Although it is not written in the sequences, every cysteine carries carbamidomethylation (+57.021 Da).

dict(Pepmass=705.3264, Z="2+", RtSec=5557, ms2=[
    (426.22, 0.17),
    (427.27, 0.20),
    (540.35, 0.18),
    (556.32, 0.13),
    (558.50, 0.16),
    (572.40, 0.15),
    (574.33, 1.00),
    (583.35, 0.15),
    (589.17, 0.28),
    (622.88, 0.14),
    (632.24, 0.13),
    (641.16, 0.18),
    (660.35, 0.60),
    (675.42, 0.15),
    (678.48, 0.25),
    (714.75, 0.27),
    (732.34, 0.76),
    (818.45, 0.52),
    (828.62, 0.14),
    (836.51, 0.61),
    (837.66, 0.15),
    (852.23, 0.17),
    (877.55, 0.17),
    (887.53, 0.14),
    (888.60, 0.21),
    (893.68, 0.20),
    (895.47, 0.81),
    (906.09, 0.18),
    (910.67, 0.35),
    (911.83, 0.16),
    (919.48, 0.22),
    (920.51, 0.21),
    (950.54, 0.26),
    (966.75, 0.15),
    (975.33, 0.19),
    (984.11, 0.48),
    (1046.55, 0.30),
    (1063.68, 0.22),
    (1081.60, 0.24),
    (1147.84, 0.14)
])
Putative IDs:
1. GASIDAYGTPLTDE: 0.99
Formula: C60H92N14O25 | Backbone bonds with an ion: 7 of 13 | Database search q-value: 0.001 | Protein match: 3-isopropylmalate dehydrogenase (leu1, P18869) | Residues: 47-60 | Peptide ends: one end was not made by the enzyme
Annotated peaks:
574.33 → y5
675.42 → y6 +T
732.34 → y7 +G
895.47 → y8 +Y
966.75 → y9 +A
1081.60 → y10 +D
678.48 → b7
836.51 → b9 +GT
1046.55 → b11 +PL
556.32 → y5-H2O
877.55 → y8-H2O
426.22 → b5-H2O
660.35 → b7-H2O
818.45 → b9-H2O
837.66 → b9 13C

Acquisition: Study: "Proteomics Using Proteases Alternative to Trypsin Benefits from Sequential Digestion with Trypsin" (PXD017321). Species of origin: Schizosaccharomyces pombe OY26. Experimental condition: strain: oy26; material: whole cell lysate; extract: in-gel digest with GluC. Proteolytic enzyme: Glu-C. Fragmentation by CID; spectra measured on LTQ Orbitrap Elite. Expect fragment mass errors of up to 0.5 m/z.